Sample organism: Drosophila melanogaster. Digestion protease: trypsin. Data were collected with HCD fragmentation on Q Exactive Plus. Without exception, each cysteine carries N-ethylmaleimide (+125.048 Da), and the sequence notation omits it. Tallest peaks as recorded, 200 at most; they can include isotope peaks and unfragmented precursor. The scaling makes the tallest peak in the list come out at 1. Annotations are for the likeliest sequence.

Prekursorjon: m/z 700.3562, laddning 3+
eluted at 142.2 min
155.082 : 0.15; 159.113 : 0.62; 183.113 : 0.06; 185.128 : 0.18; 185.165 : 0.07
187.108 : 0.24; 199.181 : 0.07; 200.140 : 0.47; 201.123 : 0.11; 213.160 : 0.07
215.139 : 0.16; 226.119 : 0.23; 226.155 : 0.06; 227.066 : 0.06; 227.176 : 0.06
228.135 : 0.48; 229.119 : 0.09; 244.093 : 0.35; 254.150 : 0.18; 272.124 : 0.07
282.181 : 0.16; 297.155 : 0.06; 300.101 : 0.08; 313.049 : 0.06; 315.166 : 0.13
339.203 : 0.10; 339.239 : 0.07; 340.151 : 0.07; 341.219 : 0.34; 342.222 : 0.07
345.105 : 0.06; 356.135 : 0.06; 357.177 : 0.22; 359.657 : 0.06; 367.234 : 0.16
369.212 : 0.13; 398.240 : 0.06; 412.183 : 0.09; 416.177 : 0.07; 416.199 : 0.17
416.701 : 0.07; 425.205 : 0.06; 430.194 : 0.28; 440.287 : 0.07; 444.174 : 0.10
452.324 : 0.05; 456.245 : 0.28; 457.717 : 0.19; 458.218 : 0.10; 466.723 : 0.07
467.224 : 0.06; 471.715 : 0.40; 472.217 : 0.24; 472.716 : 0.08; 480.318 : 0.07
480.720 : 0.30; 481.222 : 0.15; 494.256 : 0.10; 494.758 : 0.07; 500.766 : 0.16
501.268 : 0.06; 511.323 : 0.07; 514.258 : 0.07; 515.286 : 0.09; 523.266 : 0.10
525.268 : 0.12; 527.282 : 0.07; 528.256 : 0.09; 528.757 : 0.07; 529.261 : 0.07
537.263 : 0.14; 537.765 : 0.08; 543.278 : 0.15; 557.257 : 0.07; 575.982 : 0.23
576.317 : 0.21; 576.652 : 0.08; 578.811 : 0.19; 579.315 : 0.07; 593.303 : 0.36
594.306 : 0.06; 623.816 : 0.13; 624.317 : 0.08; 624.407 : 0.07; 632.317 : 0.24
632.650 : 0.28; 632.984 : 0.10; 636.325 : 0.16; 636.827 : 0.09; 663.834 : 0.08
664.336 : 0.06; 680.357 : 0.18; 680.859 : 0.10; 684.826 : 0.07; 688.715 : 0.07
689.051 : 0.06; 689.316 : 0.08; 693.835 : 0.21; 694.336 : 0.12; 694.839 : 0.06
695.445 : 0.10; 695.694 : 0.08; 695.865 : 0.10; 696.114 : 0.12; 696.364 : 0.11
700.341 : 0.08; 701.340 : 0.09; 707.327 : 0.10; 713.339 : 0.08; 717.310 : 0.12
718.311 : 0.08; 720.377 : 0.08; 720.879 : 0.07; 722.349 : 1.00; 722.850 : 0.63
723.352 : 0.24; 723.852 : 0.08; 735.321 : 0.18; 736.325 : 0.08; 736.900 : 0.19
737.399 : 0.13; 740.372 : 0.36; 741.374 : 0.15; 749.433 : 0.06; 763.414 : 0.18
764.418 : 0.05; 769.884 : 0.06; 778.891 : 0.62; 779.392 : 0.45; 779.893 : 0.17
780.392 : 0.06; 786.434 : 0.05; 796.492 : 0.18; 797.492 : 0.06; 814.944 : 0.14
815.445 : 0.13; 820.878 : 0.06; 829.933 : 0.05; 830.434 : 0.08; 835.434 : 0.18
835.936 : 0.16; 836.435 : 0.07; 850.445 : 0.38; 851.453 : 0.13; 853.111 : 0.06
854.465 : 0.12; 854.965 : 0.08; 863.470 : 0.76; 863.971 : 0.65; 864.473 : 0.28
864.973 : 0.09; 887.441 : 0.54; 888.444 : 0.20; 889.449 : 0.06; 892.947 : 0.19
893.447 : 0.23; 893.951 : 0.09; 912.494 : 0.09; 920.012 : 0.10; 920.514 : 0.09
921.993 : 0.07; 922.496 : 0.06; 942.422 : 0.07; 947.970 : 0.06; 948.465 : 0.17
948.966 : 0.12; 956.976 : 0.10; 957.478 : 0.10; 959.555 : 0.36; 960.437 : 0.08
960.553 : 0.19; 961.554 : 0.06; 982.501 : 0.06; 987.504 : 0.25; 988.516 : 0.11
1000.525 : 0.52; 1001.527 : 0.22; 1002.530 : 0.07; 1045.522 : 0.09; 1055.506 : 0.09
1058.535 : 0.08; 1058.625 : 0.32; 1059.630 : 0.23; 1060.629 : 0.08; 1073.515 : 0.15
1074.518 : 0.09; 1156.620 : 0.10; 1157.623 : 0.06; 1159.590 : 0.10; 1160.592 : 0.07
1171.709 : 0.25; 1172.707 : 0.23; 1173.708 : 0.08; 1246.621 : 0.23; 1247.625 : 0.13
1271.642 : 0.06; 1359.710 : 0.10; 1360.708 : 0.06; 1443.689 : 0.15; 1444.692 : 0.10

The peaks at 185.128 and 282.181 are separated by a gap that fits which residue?
It works out to 97.053, which fits proline (P) (residue mass 97.053).

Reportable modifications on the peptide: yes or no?
Yes. Mods: a heavy SILAC label on R19.

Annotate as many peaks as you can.
185.13 = y1, 282.18 = y2, 369.21 = y3, 456.25 = y4, 593.30 = y5, 297.16 = y5²⁺, 740.37 = y6, 887.44 = y7, 1000.53 = y8, 500.77 = y8²⁺, 1156.62 = y10, 578.81 = y10²⁺, 1271.64 = y11, 636.33 = y11²⁺, 693.84 = y12²⁺, 1443.69 = y13, 722.35 = y13²⁺, 778.89 = y14²⁺, 835.43 = y15²⁺, 892.95 = y16²⁺, 956.98 = y17²⁺, 187.11 = b2, 315.17 = b3, 430.19 = b4, 543.28 = b5, 684.83 = y12-H2O²⁺, 713.34 = y13-H2O²⁺, 769.88 = y14-H2O²⁺, 947.97 = y17-H2O²⁺, 948.47 = y17-NH3²⁺, 412.18 = b4-H2O, 525.27 = b5-H2O, 696.36 = b7-NH3, 159.11 = a2, 515.29 = a5, 272.12 = internal-DGV, 345.11 = internal-GDDG, 357.18 = internal-QDL, 501.27 = y8²⁺ isotope, 579.32 = y10²⁺ isotope, 594.31 = y5 isotope, 636.83 = y11²⁺ isotope, 694.34 = y12²⁺ isotope, 694.84 = y12²⁺ 2nd isotope, 722.85 = y13²⁺ isotope, 723.35 = y13²⁺ 2nd isotope, 723.85 = y13²⁺ 3rd isotope, 741.37 = y6 isotope, 779.39 = y14²⁺ isotope, 779.89 = y14²⁺ 2nd isotope, 780.39 = y14²⁺ 3rd isotope, 835.94 = y15²⁺ isotope, 836.44 = y15²⁺ 2nd isotope, 888.44 = y7 isotope, 889.45 = y7 2nd isotope, 893.45 = y16²⁺ isotope, 893.95 = y16²⁺ 2nd isotope, 948.97 = y17-NH3²⁺ isotope, 957.48 = y17²⁺ isotope, 1001.53 = y8 isotope, 1002.53 = y8 2nd isotope, 1157.62 = y10 isotope, 1444.69 = y13 isotope

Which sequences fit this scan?
SVQDLLGDDGVLFFHSSPR[+10.0083] (99%)

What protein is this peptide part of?
LD38433p (Dmel\CG5112, Q9VBQ5), residues 427 to 445.